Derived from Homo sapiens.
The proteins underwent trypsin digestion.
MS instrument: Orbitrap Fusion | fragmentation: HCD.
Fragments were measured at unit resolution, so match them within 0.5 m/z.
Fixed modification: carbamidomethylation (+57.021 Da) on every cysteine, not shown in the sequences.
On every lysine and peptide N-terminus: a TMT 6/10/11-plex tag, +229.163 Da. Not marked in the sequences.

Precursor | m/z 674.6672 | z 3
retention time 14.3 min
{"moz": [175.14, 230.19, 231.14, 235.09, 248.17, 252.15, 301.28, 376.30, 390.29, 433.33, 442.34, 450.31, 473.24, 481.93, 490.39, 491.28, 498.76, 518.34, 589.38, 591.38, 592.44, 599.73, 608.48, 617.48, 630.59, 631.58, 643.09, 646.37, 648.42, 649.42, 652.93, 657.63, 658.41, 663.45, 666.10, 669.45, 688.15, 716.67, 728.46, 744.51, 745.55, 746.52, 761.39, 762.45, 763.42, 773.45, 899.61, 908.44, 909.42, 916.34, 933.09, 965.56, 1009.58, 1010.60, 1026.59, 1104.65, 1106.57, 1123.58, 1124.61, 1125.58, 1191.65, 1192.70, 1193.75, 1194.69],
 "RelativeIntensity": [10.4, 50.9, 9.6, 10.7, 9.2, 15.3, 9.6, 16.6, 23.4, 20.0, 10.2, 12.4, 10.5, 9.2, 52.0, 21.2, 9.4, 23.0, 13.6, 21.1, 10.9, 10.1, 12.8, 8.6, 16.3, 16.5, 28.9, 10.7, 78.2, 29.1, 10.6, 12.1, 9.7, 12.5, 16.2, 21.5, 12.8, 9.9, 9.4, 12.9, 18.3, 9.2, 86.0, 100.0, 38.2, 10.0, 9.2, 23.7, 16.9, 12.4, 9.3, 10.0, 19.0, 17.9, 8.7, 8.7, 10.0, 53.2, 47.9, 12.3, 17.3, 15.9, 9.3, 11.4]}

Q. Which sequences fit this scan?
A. CQAGDFTNHNGTGGK
Posterior probability: 99%
Competing matches: none

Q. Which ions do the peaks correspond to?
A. 762.45 is y_6 | 761.39 is b_5 | 648.42 is y_5 | 1123.58 is b_8 | 490.39 is y_3 | 1124.61 is b_8 13C | 763.42 is y_6 13C | 649.42 is y_5 13C | 908.44 is b_6 | 390.29 is b_1 | 518.34 is b_2 | 491.28 is y_3 13C | 591.38 is y_4 | 433.33 is y_2 | 1009.58 is b_7 | 909.42 is b_6 13C | 376.30 is y_1 | 631.58 is y_10++ | 589.38 is b_3 | 450.31 is y_7++ | 592.44 is y_4 13C | 646.37 is b_4 | 899.61 is y_7

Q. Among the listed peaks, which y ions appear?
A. y1, y2, y3, y4, y5, y6, y7 and y10.

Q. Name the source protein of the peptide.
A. Peptidyl-prolyl cis-trans isomerase F, mitochondrial (PPIF, P30405), residues 104 to 118.

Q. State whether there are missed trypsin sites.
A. No site was missed.